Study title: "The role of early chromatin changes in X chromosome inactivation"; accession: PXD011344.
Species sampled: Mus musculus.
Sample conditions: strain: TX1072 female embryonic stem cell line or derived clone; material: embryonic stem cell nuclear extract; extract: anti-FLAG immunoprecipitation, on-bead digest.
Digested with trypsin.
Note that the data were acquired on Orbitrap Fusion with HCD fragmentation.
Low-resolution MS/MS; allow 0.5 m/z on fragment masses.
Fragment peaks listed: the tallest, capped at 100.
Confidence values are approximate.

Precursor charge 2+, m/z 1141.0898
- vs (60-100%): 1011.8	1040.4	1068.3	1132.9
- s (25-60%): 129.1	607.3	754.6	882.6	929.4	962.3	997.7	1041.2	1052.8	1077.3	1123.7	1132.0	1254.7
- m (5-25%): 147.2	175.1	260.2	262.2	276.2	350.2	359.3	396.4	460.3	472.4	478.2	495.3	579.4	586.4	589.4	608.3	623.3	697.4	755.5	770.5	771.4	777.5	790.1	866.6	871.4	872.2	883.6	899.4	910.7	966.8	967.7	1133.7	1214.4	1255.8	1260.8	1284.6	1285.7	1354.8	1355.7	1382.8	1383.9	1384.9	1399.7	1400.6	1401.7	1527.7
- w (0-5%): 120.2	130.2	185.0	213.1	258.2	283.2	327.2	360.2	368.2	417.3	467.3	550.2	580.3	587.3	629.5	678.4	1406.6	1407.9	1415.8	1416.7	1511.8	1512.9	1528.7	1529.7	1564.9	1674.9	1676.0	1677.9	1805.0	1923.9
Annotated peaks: y17^2+ = 1040.4, b18^2+ = 1068.3, b17^2+ = 1011.8, y7 = 754.6, y8 = 882.6, precursor-H2O^2+ = 1132.0, y1-H2O = 129.1, b5 = 607.3, y11 = 1254.7, y9 = 997.7, b11 = 1399.7, a7 = 871.4, b7 = 899.4, y7 13C = 755.5, b6 = 770.5, y12 = 1382.8, b11 13C = 1400.6, y8 13C = 883.6, y16^2+ = 966.8, b10 = 1284.6, y3 = 359.3, b5 13C = 608.3, y11 13C = 1255.8, y12 13C = 1383.9, b5-H2O = 589.4, y2 = 260.2, b10 13C = 1285.7, b4 = 478.2, y4 = 472.4, y5 = 586.4, b12 = 1527.7, a2 = 175.1, b6 13C = 771.4, a5 = 579.4, y1 = 147.2, b3 = 350.2, b4-H2O = 460.3, b12 13C = 1528.7, y5 13C = 587.3, b2-H2O = 185.0, y3 13C = 360.2, imm(F) = 120.2, y13 13C = 1512.9, y13 = 1511.8, y14 = 1674.9, y14 13C = 1676.0, b14-H2O = 1677.9
Call: SDFKEYEKEQDKPANLVLK
Assignment confidence: confident, 99%
Elemental formula: C102H161N25O34 | Intensity explained: 61% | Cleavages seen: 15 of 18 | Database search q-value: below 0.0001 | Source protein: Peptidyl-prolyl cis-trans isomerase-like 4 (Ppil4, Q9CXG3) | Measured neutral mass: 2280.165 Da | Order taken from the database: S1-D2, E9-Q10, P13-A14